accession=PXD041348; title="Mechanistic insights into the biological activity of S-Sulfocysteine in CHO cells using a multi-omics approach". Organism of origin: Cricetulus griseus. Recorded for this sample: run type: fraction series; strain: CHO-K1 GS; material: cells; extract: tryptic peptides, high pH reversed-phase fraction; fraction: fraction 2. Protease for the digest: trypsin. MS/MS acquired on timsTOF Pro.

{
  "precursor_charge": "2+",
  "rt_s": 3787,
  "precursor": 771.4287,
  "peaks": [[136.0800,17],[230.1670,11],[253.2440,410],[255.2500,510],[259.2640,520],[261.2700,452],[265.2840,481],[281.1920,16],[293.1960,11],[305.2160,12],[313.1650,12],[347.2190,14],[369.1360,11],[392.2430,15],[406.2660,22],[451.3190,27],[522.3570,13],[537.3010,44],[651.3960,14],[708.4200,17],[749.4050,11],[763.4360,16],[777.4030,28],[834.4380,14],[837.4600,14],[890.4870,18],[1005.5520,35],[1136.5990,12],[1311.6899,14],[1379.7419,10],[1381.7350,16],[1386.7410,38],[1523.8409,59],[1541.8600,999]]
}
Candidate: [TMTpro]-TMPAEQEK[TMTpro]
Assignment confidence: 90%
Modified residues: a TMTpro tag on the N-terminus and a TMTpro tag on K8
Monoisotopic mass: 1540.8416 Da
Error: +0.8 ppm
Explained intensity: 5%
Neutral mass: 1540.843 Da
Order taken from the database: P3-A4, Q6-E7
Matched peaks: 305.2160 [tag ion], 406.2660 [b1], 451.3190 [y1], 537.3010 [b2], 708.4200 [y3], 834.4380 [b5], 837.4600 [y4], 890.4870 [y5-18], 1005.5520 [y6], 1136.5990 [y7]